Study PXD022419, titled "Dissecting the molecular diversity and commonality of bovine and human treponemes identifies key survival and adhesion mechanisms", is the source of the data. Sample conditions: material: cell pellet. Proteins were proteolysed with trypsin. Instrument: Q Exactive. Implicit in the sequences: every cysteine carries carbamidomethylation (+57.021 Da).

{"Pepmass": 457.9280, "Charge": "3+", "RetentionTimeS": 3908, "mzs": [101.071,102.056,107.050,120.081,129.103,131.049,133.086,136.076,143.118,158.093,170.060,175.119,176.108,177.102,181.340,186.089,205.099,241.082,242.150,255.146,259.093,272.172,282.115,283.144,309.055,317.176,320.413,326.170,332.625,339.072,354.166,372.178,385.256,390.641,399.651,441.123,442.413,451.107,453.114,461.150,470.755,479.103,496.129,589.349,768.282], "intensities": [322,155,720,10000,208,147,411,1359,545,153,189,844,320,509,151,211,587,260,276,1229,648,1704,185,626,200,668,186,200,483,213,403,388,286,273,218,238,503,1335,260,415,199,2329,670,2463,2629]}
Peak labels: y1 (175.119), y2 (272.172), y3 (385.256), y5 (589.349), b2 (259.093), b3 (372.178), y1-NH3 (158.093), y2-NH3 (255.146), b2-H2O (241.082), b3-H2O (354.166), a1 (102.056), int(GF-CO) (177.102), int(QG) (186.089), int(GF) (205.099), int(LQ) (242.150), Imm-Q (101.071), Imm-F (120.081)
Top candidate: EEILQGIGFIPR
ID confidence: 99%
Modifications: none
Formula: C63H102N16O18
Monoisotopic mass: 1370.7558 Da
Mass error: +4.6 ppm
Bonds covered: 6 of 11
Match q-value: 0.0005
Source protein: Serine--tRNA ligase (serS, A0A0B7GRK3)
Position in protein: 203-214
Neutral mass: 1370.762 Da